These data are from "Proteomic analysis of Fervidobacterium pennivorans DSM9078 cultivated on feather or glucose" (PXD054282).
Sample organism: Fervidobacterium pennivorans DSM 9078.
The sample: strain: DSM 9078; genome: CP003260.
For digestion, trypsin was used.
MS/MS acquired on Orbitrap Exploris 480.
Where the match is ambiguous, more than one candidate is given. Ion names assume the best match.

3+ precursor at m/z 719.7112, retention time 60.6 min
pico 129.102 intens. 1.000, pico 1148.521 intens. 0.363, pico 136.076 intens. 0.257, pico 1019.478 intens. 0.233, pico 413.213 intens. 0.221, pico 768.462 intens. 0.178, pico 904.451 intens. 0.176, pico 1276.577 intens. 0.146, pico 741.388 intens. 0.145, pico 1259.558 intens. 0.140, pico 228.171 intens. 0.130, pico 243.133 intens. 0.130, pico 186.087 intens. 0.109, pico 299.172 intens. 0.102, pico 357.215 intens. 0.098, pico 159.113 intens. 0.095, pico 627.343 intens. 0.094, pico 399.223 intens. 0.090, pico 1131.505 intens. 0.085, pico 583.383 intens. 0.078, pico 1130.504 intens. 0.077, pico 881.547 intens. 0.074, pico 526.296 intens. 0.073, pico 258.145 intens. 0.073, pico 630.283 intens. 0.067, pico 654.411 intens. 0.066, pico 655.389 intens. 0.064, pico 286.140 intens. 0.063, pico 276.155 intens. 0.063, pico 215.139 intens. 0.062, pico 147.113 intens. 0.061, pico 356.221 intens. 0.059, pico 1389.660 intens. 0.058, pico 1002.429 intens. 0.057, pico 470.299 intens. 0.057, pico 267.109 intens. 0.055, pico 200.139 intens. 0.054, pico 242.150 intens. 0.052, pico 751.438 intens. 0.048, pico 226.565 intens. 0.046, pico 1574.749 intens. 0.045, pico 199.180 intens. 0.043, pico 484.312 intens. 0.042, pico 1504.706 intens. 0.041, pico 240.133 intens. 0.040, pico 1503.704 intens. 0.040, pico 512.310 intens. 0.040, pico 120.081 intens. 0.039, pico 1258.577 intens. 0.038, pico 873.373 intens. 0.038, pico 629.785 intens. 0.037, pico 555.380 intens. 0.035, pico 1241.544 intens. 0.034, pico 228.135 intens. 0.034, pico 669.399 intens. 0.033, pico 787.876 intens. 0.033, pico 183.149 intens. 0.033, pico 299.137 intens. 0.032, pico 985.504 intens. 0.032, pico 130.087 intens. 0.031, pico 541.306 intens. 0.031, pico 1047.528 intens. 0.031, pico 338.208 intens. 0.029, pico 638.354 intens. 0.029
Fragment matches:
ion	m/z
y1	147.113
y2	276.155
y3	413.213
y4	526.296
y5	627.343
y6	741.388
y7	904.451
y8	1019.478
y9	1148.521
y10	1276.577
y11	1389.660
y12	1503.704
y13	1574.749
y13^2	787.876
b2	228.171
b3	357.215
b4	470.299
b5	583.383
b6	654.411
b7	768.462
b8	881.547
y1-18	129.102
y1-17	130.087
y2-18	258.145
y9-18	1130.504
y9-17	1131.505
y10-18	1258.577
y10-17	1259.558
y10-18^2	629.785
y10-17^2	630.283
b7-17	751.438
AN internal	186.087
NL-28 internal	200.139
TL internal	215.139
NL internal	228.135
LQ internal	242.150
EL internal	243.133
HE internal	267.109
IAN internal	299.172
KELI internal	484.312
imm Y	136.076
y12 iso1	1504.706
Interpretation: VKELIANLQEDYNTLHEK
Confidence in the match: firm
Modified residues: none
Molecular formula: C95H153N25O32
Monoisotopic mass: 2156.1113 Da
Mass error: +0.2 ppm
Bond coverage: 16 of 17
From protein: CRISPR system Cms protein Csm2 (Ferpe_1553, H9UDM7)
Species: Fervidobacterium pennivorans